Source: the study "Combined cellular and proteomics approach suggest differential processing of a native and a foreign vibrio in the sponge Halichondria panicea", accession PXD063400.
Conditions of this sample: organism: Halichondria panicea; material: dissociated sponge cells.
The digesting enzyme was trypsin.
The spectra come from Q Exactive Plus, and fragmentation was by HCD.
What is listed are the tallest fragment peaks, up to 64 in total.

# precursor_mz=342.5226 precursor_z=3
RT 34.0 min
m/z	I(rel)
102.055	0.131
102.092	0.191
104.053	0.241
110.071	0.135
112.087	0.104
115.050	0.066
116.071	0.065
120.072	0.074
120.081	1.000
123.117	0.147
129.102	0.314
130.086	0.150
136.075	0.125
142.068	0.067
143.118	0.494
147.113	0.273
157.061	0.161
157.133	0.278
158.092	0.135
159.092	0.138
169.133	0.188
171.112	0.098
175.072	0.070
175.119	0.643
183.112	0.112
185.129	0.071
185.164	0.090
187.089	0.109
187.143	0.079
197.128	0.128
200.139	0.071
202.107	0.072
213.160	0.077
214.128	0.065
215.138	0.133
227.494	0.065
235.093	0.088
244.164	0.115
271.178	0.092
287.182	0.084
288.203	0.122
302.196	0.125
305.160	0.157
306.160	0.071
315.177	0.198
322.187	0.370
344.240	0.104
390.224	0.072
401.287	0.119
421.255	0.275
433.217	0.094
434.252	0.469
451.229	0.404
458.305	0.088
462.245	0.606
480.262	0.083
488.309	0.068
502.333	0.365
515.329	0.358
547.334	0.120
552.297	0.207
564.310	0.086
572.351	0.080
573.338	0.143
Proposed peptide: RGTFIEFR
Confidence: 0.99
Chemical formula: C47H72N14O12 | Calculated mass: 1024.5454 Da | Mass error: +0.5 ppm | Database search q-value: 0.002
Annotated peaks: 175.119 is y1; 322.187 is y2; 451.229 is y3; 564.310 is y4; 214.128 is b2; 315.177 is b3; 158.092 is b3++; 462.245 is b4; 305.160 is y2-NH3; 433.217 is y3-H2O; 287.182 is a3; 434.252 is a4; 102.055 is Imm-E; 112.087 is Imm-R-NH3; 120.081 is Imm-F